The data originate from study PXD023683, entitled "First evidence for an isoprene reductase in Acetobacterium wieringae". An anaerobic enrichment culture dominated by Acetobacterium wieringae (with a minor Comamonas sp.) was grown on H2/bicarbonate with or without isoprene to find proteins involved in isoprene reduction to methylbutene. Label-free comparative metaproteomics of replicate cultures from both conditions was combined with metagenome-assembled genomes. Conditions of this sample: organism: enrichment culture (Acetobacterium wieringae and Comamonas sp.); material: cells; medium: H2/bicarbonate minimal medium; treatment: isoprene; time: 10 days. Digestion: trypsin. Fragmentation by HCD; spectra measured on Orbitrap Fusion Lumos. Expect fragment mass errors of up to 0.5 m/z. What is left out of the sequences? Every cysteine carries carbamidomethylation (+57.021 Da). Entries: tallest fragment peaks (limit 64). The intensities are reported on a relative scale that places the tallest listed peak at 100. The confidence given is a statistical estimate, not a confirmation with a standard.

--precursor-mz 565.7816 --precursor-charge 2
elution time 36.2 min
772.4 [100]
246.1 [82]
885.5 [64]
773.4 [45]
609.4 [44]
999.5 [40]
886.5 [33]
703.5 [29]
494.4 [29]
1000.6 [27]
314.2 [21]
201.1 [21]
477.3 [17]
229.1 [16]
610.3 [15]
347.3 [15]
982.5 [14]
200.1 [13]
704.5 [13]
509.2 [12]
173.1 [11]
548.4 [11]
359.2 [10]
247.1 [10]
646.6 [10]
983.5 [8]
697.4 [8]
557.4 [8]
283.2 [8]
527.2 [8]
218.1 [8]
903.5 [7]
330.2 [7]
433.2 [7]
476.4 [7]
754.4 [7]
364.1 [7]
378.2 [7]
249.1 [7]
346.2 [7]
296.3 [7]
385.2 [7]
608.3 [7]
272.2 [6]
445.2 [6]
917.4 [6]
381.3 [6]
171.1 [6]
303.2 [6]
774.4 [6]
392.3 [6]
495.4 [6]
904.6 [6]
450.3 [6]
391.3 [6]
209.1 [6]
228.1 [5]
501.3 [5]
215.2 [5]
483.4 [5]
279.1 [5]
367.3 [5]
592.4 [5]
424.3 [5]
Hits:
1. MNIYDFTVK (firm, 99%)
Modified residues: none
Chemical formula: C52H79N11O15S
Theoretical neutral mass: 1129.5478 Da
Matched intensity: 63%
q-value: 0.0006
Observed mass: 1129.549 Da
Fragment assignments:
y6	772.4
b2 or y2	246.1
y7	885.5
y6 13C	773.4
y5	609.4
y8	999.5
y7 13C	886.5
y4	494.4
y8 13C	1000.6
y4-NH3	477.3
b2-NH3	229.1
y5 13C	610.3
y3	347.3
y8-NH3	982.5
b3	359.2
y8-NH3 13C	983.5
a2	218.1
y3-NH3	330.2
y4-H2O	476.4
y6-H2O	754.4
y4 13C	495.4
y5-NH3	592.4